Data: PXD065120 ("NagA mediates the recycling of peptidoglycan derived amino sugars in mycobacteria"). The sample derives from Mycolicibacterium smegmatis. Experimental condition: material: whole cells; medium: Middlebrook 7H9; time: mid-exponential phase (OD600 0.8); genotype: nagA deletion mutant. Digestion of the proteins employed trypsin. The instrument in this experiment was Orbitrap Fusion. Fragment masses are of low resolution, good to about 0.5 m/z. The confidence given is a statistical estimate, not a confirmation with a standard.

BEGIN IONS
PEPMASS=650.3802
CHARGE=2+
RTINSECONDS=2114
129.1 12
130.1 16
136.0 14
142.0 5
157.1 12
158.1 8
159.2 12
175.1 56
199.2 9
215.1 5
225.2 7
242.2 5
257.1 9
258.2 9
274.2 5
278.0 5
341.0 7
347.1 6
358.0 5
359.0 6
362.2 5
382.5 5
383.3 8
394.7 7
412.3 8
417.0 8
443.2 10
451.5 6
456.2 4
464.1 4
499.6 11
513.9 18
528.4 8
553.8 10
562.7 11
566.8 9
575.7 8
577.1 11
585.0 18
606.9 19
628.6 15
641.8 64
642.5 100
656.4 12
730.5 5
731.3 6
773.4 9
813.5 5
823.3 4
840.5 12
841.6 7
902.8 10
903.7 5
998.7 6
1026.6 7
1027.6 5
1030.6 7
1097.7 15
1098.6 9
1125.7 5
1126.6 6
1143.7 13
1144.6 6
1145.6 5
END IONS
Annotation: 175.1: y1 +R | 274.2: y2 +V | 773.4: y6 | 1030.6: y8 +KE | 1143.7: y9 +L | 656.4: b5 | 840.5: b7 +LA | 1026.6: b8 +W | 513.9: b8^2+ | 157.1: y1-18 | 1126.6: y9-17 | 129.1: a1 | 242.2: a2 | 998.7: a8 | 1097.7: a9 | 641.8: p-18^2+ | 159.2: imm(W) | 841.6: b7 iso1 | 1027.6: b8 iso1 | 1144.6: y9 iso1
Interpretation: RLKEELAWVR
Certainty: 0.99
Chemical formula: C59H98N18O15
Theoretical neutral mass: 1298.7459 Da
Precursor mass error: -0.0 ppm
Explained intensity: 39%
Source protein: Energy-dependent translational throttle protein EttA (ettA, I7FI28)
Order not fixed by the main ion series: K3-E4, L6-A7